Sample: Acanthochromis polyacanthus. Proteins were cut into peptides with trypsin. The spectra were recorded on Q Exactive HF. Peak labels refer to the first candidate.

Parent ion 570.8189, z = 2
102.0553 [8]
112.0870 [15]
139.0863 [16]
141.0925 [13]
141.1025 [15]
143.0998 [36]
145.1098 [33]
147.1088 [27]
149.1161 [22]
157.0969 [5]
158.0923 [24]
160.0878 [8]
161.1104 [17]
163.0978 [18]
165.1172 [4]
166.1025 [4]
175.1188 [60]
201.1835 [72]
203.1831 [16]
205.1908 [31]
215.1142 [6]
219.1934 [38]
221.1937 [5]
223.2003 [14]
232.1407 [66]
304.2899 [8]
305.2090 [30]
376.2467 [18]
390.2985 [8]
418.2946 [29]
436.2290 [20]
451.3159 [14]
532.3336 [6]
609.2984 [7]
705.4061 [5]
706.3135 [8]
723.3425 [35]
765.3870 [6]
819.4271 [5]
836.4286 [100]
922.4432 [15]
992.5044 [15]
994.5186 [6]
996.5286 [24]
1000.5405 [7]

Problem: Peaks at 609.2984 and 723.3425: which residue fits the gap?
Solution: The spacing of 114.0441 matches asparagine (N), whose residue mass is 114.0429.

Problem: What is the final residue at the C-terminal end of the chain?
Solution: Arginine, written R.

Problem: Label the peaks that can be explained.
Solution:
175.1188 y1 +R
232.1407 y2 +G
609.2984 y5 +FTE
723.3425 y6 +N
418.2946 b1 +[iTRAQ8plex]-I
532.3336 b2 +N
158.0923 y1-NH3
215.1142 y2-NH3
706.3135 y6-NH3
390.2985 a1
102.0553 imm E
112.0870 imm R-NH3

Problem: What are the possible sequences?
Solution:
#1 [iTRAQ8plex]-INFTEGR (confidence 90%)